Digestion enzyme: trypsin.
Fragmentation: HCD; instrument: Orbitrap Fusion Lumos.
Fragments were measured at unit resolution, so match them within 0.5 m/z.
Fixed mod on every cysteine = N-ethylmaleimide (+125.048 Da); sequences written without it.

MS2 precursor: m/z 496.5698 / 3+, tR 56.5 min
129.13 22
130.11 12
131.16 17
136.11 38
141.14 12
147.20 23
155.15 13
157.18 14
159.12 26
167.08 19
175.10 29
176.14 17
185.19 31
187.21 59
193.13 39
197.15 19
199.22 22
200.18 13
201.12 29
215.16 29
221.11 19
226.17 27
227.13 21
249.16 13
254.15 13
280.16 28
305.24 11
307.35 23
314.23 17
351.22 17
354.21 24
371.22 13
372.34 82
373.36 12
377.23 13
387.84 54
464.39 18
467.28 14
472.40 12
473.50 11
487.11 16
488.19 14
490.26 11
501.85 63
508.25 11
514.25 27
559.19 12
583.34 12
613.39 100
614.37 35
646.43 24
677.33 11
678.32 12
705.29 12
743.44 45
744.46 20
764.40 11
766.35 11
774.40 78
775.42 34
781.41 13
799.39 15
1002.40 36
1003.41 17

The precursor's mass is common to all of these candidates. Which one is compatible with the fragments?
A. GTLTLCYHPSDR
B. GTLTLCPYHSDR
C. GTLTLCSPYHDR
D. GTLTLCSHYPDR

The answer is GTLTLCPYHSDR, option B.

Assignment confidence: 99%
Assignments:
131.16,a2
136.11,Y immonium
159.12,b2
175.10,y1
187.21,b4 2+
254.15,b3-H2O
377.23,y3
387.84,y6 2+
501.85,y7 2+
514.25,y4
677.33,y5
774.40,y6
775.42,y6 M+1
1002.40,y7
1003.41,y7 M+1